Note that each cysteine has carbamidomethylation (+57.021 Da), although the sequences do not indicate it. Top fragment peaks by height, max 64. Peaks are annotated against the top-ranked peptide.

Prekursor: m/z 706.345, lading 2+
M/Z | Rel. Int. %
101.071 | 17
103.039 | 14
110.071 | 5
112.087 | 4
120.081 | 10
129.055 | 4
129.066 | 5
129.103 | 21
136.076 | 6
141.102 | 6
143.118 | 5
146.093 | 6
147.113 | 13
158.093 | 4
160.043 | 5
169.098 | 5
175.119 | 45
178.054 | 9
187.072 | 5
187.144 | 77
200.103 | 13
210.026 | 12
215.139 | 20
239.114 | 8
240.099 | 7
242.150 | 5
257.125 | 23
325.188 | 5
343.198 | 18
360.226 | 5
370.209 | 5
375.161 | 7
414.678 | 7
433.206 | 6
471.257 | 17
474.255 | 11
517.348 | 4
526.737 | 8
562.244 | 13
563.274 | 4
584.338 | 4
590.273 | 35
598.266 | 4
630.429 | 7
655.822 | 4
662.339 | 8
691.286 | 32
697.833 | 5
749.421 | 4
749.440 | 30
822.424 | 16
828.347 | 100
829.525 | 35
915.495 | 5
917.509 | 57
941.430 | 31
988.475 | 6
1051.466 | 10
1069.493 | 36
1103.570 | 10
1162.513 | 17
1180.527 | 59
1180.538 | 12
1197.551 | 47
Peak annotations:
- y1 +R, 175.12
- y3 +EE, 433.21
- y4 +E, 562.24
- y5 +E, 691.29
- y6 +H, 828.35
- y6²⁺, 414.68
- y7 +I, 941.43
- y8 +Q, 1069.49
- y9 +Q, 1197.55
- y10²⁺ +I, 655.82
- b2 +TI, 215.14
- b3 +Q, 343.20
- b4 +Q, 471.26
- b5 +I, 584.34
- y1-NH3, 158.09
- y8-NH3²⁺, 526.74
- y9-NH3, 1180.53
- y9-H2O²⁺, 590.27
- b3-H2O, 325.19
- a2, 187.14
- parent-NH3²⁺, 697.83
- internal IQ, 242.15
- internal QQ, 257.13
- internal IQQ, 370.21
- imm(Q), 101.07
- imm(H), 110.07
- imm(R-NH3), 112.09
Rank 1: TIQQIHEEEER (near certain)
Precursor neutral mass: 1410.675 Da
Order not shown by the fragments: none

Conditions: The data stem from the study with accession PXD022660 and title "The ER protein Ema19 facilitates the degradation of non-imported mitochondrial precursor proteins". The study's record names Chlamydomonas reinhardtii and Saccharomyces cerevisiae. Conditions of this sample: material: cell lysate; medium: full medium with 2% glucose; extract: GFP-Trap co-immunoprecipitation, on-bead tryptic digest. Protease: trypsin. Note that the instrument was Q Exactive HF. Fragment peaks have been charge-reduced to 1+ wherever their charge could be determined.